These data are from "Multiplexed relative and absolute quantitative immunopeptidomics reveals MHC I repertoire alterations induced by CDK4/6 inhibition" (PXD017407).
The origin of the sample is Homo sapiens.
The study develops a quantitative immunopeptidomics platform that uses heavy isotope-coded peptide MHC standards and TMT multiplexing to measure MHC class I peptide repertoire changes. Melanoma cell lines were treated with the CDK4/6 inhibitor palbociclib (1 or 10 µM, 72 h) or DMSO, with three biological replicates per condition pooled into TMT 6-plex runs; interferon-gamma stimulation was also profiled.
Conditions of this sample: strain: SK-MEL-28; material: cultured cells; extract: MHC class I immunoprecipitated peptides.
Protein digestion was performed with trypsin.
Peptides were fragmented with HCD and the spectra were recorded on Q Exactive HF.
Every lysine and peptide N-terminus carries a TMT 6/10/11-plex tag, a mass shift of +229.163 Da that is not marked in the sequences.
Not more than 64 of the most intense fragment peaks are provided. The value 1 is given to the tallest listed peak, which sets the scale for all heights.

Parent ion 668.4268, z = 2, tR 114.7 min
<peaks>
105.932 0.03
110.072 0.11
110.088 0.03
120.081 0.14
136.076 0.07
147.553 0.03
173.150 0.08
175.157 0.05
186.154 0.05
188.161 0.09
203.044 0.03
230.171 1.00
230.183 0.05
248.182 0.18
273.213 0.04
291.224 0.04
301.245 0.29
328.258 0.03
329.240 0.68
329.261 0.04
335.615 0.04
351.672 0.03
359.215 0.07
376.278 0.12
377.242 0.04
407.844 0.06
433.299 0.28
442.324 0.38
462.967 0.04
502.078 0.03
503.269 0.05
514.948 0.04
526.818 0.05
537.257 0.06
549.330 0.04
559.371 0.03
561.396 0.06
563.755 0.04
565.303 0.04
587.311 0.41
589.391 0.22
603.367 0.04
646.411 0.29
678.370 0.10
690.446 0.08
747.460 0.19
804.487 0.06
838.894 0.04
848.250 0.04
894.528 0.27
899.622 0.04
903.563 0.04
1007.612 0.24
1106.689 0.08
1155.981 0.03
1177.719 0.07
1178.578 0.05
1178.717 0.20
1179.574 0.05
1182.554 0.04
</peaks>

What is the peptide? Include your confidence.
#1 VIFTGGVGK (confidence 99%)

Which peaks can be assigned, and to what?
376.28 = y1 +K | 433.30 = y2 +G | 646.41 = y5 +GGV | 894.53 = y7 +FT | 1007.61 = y8 +I | 329.24 = b1 +V | 442.32 = b2 +I | 589.39 = b3 +F | 690.45 = b4 +T | 747.46 = b5 +G | 804.49 = b6 +G | 903.56 = b7 +V | 301.25 = a1 | 561.40 = a3 | 120.08 = F immonium | 230.17 = cleaved tag